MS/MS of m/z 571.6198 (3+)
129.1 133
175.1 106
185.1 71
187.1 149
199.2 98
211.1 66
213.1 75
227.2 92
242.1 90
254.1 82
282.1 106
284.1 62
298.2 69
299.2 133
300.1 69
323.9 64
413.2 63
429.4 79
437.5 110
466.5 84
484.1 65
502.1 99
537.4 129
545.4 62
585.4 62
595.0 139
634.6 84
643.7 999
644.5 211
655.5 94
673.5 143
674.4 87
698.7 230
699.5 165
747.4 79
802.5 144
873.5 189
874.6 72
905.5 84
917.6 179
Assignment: EGLQPDAEAEGAKIER (99%)
Modified residues: none
Molecular formula: C71H117N21O28
Calculated monoisotopic mass: 1711.8377 Da
Mass error: -0.1 ppm
Bond coverage: 10 of 15
Protein: Uncharacterized protein (TGME49_225020, S8G5Q1)
Organism: Toxoplasma gondii
Observed mass: 1711.838 Da
Assigned peaks:
y(1)	175.1
b(2)	187.1
b(3)-H2O	282.1
y(8) 2+	437.5
y(9) 2+	502.1
y(10) 2+	537.4
y(4)	545.4
y(11) 2+	595.0
y(12)-H2O 2+	634.6
y(12) 2+	643.7
y(6)-H2O	655.5
y(6)	673.5
y(7)	802.5
y(8)	873.5
y(8) isotope	874.6

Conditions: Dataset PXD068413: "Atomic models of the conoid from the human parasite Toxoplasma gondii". Derived from Toxoplasma gondii. The peptides come from proteins digested with trypsin. Acquisition was done on Orbitrap Eclipse. The fragment scans are low resolution (about ±0.5 m/z).